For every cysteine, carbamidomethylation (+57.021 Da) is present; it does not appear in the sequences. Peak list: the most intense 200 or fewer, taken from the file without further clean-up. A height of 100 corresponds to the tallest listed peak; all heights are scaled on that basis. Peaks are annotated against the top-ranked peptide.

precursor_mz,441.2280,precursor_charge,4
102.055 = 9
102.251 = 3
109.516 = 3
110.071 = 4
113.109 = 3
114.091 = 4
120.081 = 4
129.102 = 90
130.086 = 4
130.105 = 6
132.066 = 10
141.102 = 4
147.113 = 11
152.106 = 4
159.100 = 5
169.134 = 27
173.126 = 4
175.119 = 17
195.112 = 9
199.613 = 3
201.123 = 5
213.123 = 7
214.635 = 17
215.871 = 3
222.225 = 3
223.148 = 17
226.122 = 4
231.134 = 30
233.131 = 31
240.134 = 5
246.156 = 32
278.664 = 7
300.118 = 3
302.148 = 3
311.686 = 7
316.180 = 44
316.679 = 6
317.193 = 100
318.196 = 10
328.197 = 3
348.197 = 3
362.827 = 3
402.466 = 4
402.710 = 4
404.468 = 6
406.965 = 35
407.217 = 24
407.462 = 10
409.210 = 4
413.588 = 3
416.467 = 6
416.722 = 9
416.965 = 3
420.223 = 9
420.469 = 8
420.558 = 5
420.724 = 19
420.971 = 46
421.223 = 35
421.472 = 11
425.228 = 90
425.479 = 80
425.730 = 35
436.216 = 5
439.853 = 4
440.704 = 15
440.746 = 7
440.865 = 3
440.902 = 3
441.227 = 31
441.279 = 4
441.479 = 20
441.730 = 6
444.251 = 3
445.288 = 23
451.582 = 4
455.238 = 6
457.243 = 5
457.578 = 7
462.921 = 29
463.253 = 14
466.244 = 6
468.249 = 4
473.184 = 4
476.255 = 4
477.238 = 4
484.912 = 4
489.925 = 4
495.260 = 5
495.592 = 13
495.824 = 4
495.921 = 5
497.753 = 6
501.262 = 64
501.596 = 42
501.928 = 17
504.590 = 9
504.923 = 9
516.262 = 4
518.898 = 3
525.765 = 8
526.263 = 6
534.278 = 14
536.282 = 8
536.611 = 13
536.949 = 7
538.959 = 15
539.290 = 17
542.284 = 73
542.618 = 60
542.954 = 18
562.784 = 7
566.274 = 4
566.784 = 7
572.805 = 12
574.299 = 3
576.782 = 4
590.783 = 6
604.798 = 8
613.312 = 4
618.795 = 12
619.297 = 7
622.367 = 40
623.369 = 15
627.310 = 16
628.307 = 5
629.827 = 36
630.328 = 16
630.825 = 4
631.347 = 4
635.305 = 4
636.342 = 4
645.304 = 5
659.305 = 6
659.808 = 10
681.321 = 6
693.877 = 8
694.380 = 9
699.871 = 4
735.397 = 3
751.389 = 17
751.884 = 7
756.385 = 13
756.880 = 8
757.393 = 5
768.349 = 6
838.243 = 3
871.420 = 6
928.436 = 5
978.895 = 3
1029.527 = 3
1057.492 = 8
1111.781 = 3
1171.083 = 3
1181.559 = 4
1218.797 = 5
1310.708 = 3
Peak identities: 102.06 [immonium E], 159.10 [y3++], 175.12 [y1+], 214.64 [y4-NH3++], 223.15 [y4++], 233.13 [a2+], 246.16 [y2+], 278.66 [y5-H2O++], 316.18 [y6++], 316.68 [y6++ 13C], 317.19 [y3+], 318.20 [y3+ 13C], 404.47 [y14++++], 420.22 [y11+++], 420.56 [y11+++ 13C], 425.23 [precursor-CH4SO++++], 425.48 [precursor-CH4SO++++ 13C], 425.73 [precursor-CH4SO++++ 13C2], 441.23 [precursor++++], 441.48 [precursor++++ 13C], 441.73 [precursor++++ 13C2], 445.29 [y4+], 462.92 [y12+++], 463.25 [y12+++ 13C], 501.26 [y13+++], 501.60 [y13+++ 13C], 501.93 [y13+++ 13C2], 516.26 [y9++], 538.96 [y14+++], 539.29 [y14+++ 13C], 566.27 [b9++], 572.81 [y10++], 629.83 [y11++], 630.33 [y11++ 13C], 630.83 [y11++ 13C2], 631.35 [y6+], 659.31 [b11++], 693.88 [y12++], 694.38 [y12++ 13C], 751.39 [y13++], 751.88 [y13++ 13C]
Possible identities:
* M[+15.9949]IDKNLREDGEKAAR: very high
Modified residues: oxidation on M1
Molecular formula: C71H124N24O26S
Theoretical neutral mass: 1760.8839 Da
Source protein: Guanine nucleotide-binding protein G(i) subunit alpha-2 (GNAI2, P04899)
Taxon: Homo sapiens
Precursor neutral mass: 1760.883 Da
Stretches of unproven order: R7-D9, G10-E11

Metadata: The specimen is from Homo sapiens. Cleaved with trypsin. Note that fragmentation was by HCD.